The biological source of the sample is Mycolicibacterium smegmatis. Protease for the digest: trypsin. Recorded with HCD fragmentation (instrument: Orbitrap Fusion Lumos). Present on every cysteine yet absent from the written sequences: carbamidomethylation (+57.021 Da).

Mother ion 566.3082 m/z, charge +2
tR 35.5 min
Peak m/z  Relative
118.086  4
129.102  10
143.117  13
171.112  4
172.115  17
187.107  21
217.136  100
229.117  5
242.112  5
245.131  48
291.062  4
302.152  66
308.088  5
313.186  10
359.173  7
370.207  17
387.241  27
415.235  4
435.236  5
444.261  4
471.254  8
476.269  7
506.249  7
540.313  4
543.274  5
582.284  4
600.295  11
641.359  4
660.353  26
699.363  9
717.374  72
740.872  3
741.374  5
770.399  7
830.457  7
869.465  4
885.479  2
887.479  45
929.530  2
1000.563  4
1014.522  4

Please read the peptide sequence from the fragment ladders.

The 2+ precursor at m/z 566.3082 corresponds to a neutral mass of 1130.602 Da.

y ions read from the C-terminal end; the starting point is water plus a proton (19.018):
y1 118.086: +99.068 = V
y ion 476.269: +358.183 = residues left unassigned
y ion 660.353: +184.084 = a gap (could be P + S, in either order)
y ion 717.374: +57.021 = G
y ion 830.457: +113.083 = L/I
y ion 887.479: +57.022 = G
y ion 1000.563: +113.084 = L/I
Subtracting the last y ion from MH+: 131.05 = M

b fragments, read from the N-terminus, starting with one proton (1.007):
b2 245.131: +244.124 = a gap (could be F + P, or L/I + M, in either order)
b3 302.152: +57.021 = G
b4 415.235: +113.083 = L/I
b ion 885.479: +470.244 = residues left unassigned
b ion 1014.522: +129.043 = E
Remaining mass between the last b ion and MH+ - H2O: 99.08 = V

From b 885.479, y 476.269 and the neutral mass: 229.13 = a gap (could be K + T, in either order)

Combined: MLGLG[184.084 Da][229.13 Da]EV. These steps give only the mass of each gap. Leu and Ile weigh the same, so both are written L.

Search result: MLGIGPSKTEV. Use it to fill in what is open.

The gap of 184.084 is PS, calculated 184.085.
The gap of 229.13 is KT, calculated 229.143.
Total: 1130.601 Da calculated, 1130.602 Da from the precursor.

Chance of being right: 99%
Labelled peaks:
| m/z | ion |
|---|---|
| 118.086 | y1 |
| 143.117 | int(LG-CO) |
| 171.112 | int(LG) |
| 217.136 | a2 |
| 229.117 | y2-H2O |
| 242.112 | int(GPS) |
| 245.131 | b2 |
| 302.152 | b3 |
| 313.186 | int(PSK) |
| 370.207 | int(GPSK) |
| 387.241 | a4 |
| 415.235 | b4 |
| 435.236 | y9-H2O++ |
| 476.269 | y4 |
| 543.274 | int(PSKTE) |
| 660.353 | y6 |
| 699.363 | y7-H2O |
| 717.374 | y7 |
| 830.457 | y8 |
| 869.465 | y9-H2O |
| 885.479 | b9 |
| 887.479 | y9 |
| 1000.563 | y10 |
| 1014.522 | b10 |